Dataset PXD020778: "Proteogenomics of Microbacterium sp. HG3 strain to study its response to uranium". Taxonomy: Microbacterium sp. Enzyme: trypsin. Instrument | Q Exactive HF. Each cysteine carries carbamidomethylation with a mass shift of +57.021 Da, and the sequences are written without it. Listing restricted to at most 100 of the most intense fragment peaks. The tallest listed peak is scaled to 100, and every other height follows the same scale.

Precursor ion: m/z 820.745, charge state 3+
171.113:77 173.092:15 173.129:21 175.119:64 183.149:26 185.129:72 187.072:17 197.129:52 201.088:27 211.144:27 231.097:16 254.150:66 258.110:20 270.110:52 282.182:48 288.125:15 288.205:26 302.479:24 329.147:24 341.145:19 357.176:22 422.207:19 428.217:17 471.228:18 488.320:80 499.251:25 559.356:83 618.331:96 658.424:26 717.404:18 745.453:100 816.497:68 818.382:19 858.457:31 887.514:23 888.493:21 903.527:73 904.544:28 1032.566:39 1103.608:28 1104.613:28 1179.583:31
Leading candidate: VAADAAAQTAADATEAESASVASLLR, weak; or VAADAAAQTAAEASEAESASVASLLR, very weak
Another sequence also explains some of the peaks.
Observed mass: 2459.213 Da
Interpreted peaks (best match): 171.11 (b2), 173.09 (internal TA), 175.12 (y1), 187.07 (internal AD), 201.09 (internal EA), 231.10 (internal TE), 258.11 (internal AAD), 288.21 (y2), 329.15 (internal AADA), 357.18 (b4), 428.22 (b5), 488.32 (y4), 499.25 (b6), 559.36 (y5), 658.42 (y6), 745.45 (y7), 816.50 (y8), 903.53 (y9), 1032.57 (y10), 1103.61 (y11), 1104.61 (y11 isotope)